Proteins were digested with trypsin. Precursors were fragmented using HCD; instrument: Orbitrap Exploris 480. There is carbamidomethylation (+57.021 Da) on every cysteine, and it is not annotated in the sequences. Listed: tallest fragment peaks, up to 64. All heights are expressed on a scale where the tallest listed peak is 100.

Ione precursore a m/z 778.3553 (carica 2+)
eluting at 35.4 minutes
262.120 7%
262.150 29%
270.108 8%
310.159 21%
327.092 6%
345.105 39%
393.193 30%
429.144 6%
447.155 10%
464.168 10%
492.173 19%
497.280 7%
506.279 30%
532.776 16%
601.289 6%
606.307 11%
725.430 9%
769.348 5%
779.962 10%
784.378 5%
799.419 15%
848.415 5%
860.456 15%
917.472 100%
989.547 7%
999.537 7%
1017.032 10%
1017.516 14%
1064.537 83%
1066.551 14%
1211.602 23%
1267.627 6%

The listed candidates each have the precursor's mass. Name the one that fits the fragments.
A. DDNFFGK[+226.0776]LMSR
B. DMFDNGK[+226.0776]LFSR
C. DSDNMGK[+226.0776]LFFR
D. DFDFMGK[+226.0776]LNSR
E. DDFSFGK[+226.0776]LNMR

A, DDNFFGK[+226.0776]LMSR.

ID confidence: 0.90
Matched peaks: 262.150 (y2) | 393.193 (y3) | 506.279 (y4) | 860.456 (y5) | 917.472 (y6) | 1064.537 (y7) | 532.776 (y7²⁺) | 1211.602 (y8) | 606.307 (y8²⁺) | 345.105 (b3) | 492.173 (b4) | 327.092 (b3-H2O) | 769.348 (precursor-H2O²⁺) | 262.120 (internal NF)